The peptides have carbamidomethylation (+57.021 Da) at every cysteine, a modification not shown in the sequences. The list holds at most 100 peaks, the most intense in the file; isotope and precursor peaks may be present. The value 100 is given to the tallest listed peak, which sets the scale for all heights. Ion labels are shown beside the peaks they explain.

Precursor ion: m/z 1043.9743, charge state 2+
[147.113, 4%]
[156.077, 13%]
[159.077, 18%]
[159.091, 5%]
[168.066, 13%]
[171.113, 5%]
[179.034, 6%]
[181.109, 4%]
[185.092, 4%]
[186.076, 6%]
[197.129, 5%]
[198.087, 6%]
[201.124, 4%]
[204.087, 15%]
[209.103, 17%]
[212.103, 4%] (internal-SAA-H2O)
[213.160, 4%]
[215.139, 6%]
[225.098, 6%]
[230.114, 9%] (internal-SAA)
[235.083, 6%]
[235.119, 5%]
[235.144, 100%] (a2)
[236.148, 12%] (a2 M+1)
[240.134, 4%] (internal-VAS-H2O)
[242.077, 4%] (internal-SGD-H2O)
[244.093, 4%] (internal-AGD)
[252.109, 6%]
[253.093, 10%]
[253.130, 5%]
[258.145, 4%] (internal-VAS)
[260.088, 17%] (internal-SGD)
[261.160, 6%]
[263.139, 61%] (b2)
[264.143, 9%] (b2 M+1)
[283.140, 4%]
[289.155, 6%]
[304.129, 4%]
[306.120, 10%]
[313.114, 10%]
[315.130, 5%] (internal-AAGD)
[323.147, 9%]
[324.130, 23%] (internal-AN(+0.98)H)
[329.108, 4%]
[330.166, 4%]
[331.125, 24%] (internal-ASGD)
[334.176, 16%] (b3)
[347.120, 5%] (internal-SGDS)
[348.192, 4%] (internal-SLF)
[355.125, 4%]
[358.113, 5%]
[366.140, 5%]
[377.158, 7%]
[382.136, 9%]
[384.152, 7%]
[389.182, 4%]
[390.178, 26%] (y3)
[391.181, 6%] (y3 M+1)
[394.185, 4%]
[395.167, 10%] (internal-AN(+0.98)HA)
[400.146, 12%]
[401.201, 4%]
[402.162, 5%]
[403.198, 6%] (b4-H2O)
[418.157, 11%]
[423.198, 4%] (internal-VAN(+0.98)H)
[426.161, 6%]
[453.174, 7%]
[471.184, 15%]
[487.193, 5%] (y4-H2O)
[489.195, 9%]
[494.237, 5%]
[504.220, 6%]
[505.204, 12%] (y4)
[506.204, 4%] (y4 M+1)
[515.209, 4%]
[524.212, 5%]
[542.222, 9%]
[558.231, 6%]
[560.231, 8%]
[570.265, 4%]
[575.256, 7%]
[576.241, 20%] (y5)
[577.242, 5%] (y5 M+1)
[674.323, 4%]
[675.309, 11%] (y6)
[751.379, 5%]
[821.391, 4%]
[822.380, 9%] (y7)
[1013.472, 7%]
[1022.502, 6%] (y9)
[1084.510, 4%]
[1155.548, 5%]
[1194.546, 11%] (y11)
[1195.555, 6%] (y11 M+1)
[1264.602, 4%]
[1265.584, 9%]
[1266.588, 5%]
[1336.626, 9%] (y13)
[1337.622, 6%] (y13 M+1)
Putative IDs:
#1 YVASGDSAAAGDSLFVAN(+0.98)HAY (prob. 95%)
Modifications: deamidation on N18; Calculated monoisotopic mass: 2085.9280 Da; Explained intensity: 51%; Cleavages seen: 10 of 20; Neutral mass: 2085.934 Da; Order taken from the database: Y1-V2, S4-A8, G11-D12, S13-L14, H19-Y21

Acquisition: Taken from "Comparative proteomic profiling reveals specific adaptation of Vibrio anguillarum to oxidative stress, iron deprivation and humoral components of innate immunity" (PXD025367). Recorded for this sample: organism: Vibrio anguillarum. The digesting enzyme was trypsin. Mass spectrometer: Q Exactive. Fragmentation method: HCD.